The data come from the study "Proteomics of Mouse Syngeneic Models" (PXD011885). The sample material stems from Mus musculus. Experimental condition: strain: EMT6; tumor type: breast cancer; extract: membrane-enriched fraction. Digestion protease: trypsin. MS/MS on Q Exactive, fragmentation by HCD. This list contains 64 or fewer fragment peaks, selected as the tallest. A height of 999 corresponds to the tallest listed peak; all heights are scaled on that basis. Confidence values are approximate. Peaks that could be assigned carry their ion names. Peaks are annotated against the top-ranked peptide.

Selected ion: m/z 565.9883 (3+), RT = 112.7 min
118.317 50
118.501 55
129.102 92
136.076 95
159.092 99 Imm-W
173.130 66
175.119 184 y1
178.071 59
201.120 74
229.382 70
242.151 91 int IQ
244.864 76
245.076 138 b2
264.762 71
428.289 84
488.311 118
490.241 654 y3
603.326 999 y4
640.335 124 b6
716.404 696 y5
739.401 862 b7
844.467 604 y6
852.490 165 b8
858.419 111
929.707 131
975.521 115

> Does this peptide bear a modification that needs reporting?
No, there is none to report.

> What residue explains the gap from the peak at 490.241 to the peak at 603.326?
Observed difference: 113.085. Matching residue: leucine or isoleucine (L/I). Residue mass: 113.084.

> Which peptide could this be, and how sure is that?
DEVKPAVIQLLWER
Estimated confidence: confident, 99%
Close rivals: none found

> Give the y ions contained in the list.
y1, y3, y4, y5 and y6.

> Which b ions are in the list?
b2, b6, b7 and b8.

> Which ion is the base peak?
The ion at m/z 603.326 is y4, corresponding to the last 4 residues (LWER), charge 1+.

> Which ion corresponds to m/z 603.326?
You are looking at y4 at m/z 603.326, which corresponds to the last 4 residues (LWER), charge 1+.